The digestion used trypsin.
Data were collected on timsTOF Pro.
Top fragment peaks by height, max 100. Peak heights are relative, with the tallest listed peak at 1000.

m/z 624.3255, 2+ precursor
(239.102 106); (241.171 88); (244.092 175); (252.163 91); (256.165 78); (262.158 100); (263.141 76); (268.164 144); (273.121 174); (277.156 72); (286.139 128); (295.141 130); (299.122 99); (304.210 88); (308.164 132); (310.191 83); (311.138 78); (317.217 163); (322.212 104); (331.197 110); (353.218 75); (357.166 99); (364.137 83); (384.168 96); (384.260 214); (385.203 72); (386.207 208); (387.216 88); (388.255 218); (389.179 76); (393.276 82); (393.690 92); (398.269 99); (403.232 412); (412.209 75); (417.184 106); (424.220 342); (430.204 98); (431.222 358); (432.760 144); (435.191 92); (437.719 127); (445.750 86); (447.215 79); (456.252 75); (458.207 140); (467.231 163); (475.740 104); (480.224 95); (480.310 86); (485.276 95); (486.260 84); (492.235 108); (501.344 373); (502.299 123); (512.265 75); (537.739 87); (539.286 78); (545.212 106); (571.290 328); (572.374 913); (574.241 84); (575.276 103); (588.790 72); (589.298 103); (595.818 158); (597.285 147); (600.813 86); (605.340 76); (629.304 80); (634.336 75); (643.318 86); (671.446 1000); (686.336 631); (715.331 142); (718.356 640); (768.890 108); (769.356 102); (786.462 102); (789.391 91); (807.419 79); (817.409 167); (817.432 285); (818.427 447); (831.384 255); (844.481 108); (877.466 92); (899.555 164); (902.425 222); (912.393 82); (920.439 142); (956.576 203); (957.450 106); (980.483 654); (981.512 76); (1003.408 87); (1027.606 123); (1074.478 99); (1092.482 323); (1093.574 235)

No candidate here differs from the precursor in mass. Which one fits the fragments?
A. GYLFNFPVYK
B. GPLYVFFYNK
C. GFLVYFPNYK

(B)

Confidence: 0.99
What each peak is: b3 = 268.164; a4 = 403.232; y3 = 424.220; b4 = 431.222; y4 = 571.290; y9(2+) = 595.818; y5 = 718.356; y6 = 817.432; y7 = 980.483; y8 = 1093.574